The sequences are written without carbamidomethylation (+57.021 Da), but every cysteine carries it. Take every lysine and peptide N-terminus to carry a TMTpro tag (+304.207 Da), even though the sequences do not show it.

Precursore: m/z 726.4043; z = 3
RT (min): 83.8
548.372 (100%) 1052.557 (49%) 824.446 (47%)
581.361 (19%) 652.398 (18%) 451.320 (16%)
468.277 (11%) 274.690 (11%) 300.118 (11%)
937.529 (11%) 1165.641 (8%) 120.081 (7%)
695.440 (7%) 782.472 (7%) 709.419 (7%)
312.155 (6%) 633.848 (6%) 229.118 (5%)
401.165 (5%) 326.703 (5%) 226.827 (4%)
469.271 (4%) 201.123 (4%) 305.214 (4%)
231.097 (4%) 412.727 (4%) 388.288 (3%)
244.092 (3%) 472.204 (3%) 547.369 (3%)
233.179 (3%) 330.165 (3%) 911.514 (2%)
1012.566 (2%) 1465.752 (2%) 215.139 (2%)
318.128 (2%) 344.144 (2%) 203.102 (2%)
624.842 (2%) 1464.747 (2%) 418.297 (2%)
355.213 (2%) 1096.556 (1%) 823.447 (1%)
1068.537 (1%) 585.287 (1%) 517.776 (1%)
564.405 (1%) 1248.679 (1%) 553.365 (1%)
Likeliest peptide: YLAGDIDITESFPK (0.99)
Elemental formula: C88[13C]14H159N17[15N]4O30
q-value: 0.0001
Peak labels:
120.08: F immonium
201.12: DI-CO internal
203.10: TE-CO internal
215.14: IT internal
229.12: DI internal
231.10: TE internal
244.09: AGD internal
274.69: y2++
300.12: TES-H2O internal
305.21: intact tag
312.16: DIT-H2O internal
318.13: TES internal
330.17: DIT internal
344.14: DID internal
401.17: GDID internal
451.32: y1
468.28: b1
548.37: y2
553.37: a2
581.36: b2
652.40: b3
695.44: y3
709.42: b4
782.47: y4
824.45: b5
911.51: y5
937.53: b6
1012.57: y6
1052.56: b7
1165.64: b8
1248.68: b9-H2O
1464.75: b11-H2O
1465.75: b11-H2O M+1

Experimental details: The proteins were cleaved with trypsin. Mass spectrometer: Orbitrap Fusion Lumos.